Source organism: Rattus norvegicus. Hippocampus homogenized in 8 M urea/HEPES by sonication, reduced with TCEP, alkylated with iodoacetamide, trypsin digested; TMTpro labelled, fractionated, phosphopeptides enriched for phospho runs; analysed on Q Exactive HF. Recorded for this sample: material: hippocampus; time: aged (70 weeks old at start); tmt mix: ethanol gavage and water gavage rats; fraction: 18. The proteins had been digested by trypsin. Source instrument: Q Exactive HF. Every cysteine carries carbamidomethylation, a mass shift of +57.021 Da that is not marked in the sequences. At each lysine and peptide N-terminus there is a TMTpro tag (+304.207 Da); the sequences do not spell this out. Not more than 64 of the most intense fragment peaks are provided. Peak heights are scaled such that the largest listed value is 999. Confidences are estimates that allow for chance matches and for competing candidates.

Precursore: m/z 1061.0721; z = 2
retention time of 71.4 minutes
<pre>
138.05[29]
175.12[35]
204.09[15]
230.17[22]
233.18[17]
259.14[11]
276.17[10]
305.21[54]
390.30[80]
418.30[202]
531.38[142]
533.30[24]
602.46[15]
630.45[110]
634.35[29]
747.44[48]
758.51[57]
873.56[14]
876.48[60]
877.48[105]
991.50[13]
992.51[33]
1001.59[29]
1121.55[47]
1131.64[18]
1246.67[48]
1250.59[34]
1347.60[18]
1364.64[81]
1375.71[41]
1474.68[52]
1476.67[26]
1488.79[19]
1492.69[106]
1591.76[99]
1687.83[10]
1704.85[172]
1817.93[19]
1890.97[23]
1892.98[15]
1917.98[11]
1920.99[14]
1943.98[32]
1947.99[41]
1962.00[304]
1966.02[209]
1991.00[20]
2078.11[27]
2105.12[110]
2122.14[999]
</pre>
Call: ILVQNEEDEITGTVTR [99%]
Chemical formula: C84[13C]7H154N22[15N]2O33; Calculated monoisotopic mass: 2120.1286 Da; Explained intensity: 26%; Taxon: Rattus norvegicus; Measured neutral mass: 2120.130 Da
Peak identities: {"y1": 175.12, "y2-NH3": 259.14, "y2": 276.17, "cleaved tag": 305.21, "a1": 390.30, "b1": 418.30, "b2": 531.38, "y5": 533.30, "a3": 602.46, "b3": 630.45, "y6": 634.35, "y7": 747.44, "b4": 758.51, "y8": 876.48, "y9": 991.50, "b6": 1001.59, "y13-NH3": 1474.68}